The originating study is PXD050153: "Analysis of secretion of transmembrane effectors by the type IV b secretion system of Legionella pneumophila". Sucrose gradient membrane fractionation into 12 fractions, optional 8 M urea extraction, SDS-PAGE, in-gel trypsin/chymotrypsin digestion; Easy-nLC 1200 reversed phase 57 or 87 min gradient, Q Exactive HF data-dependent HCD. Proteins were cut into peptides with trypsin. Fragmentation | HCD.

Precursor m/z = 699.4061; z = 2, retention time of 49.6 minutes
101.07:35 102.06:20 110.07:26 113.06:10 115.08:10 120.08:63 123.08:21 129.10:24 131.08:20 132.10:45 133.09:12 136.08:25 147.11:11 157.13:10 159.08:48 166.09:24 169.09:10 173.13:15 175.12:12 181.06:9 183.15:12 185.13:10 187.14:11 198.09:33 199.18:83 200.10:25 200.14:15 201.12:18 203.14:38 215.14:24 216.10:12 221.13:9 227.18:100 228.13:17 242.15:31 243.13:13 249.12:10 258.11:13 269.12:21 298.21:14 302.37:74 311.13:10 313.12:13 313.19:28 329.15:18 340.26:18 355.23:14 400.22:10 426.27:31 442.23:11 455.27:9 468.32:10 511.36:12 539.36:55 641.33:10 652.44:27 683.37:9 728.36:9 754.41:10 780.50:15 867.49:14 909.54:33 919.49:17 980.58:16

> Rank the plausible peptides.
IILQALQEAQSAL (confidence 99%)

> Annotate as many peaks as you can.
imm Q (101.07), imm E (102.06), y1 (132.10), y2-18 (185.13), a2 (199.18), y2 (203.14), b2 (227.18), internal-QEA-18 (311.13), internal-LQA (313.19), internal-QEA (329.15), b3 (340.26), internal-ILQ (355.23), y4-18 (400.22), internal-ILQA (426.27), internal-ALQE (442.23), b4 (468.32), a5 (511.36), b5 (539.36), b6 (652.44), y7-18 (728.36), b7 (780.50), b8 (909.54), b9 (980.58)

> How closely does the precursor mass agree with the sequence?
Calc. m/z 699.4036, error +3.6 ppm.

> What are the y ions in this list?
y1 and y2.